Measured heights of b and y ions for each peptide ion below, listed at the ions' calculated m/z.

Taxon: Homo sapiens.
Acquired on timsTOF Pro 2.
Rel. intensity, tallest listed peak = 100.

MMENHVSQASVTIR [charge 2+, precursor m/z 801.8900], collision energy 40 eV
(774.447 100%) y7
(646.388 99%) y6
(389.251 94%) y3
(861.479 86%) y8
(392.131 84%) b3
(575.351 73%) y5
(1028.429 73%) b9
(742.301 70%) b6
(488.319 69%) y4
(1097.606 47%) y10
(506.174 46%) b4
(1340.692 42%) y12
(643.233 31%) b5
(1211.649 24%) y11
(288.203 14%) y2
(960.547 13%) y9

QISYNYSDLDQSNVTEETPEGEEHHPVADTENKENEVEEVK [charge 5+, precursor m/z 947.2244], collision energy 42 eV
(866.915 100%) y15++
(817.381 79%) y14++
(375.224 72%) y3
(983.971 72%) y17++
(1210.054 70%) y21++
(606.288 56%) b5
(971.411 54%) b8
(975.463 53%) y8
(769.352 50%) b6
(1373.626 45%) y24++
(1199.521 32%) b10
(1528.655 14%) b13

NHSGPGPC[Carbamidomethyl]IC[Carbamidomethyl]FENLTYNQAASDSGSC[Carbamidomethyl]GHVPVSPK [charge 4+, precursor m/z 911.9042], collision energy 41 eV
(707.325 100%) y14++
(540.721 98%) b10++
(899.413 92%) y18++
(527.319 90%) y5
(980.945 71%) y19++
(404.164 70%) b8++
(980.498 69%) y9
(842.864 63%) b15++
(663.809 62%) y13++
(735.798 62%) b13++
(626.387 61%) y6
(331.198 58%) y3
(842.391 52%) y17++
(924.396 52%) b16++
(1484.680 50%) y15
(807.320 48%) b8
(606.296 47%) y12++
(981.417 47%) b17++
(1209.553 45%) y23++
(550.237 43%) b6
(1088.010 43%) y21++
(678.777 42%) b12++
(1145.032 42%) y22++
(920.404 35%) b9
(792.340 34%) b14++
(742.844 28%) y15++
(1326.611 27%) y13
(778.362 27%) y16++
(493.215 26%) b5
(1227.503 25%) b11
(1031.468 25%) y20++
(1080.435 21%) b10
(430.266 19%) y4

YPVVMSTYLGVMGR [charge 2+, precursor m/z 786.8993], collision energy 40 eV
(519.271 100%) y5
(1213.607 61%) y11
(795.418 55%) y7
(1114.538 54%) y10
(632.355 51%) y6
(778.380 50%) b7
(590.301 37%) b5
(360.192 35%) b3
(896.466 32%) y8
(1312.675 31%) y12
(459.260 28%) b4
(677.333 28%) b6
(983.498 19%) y9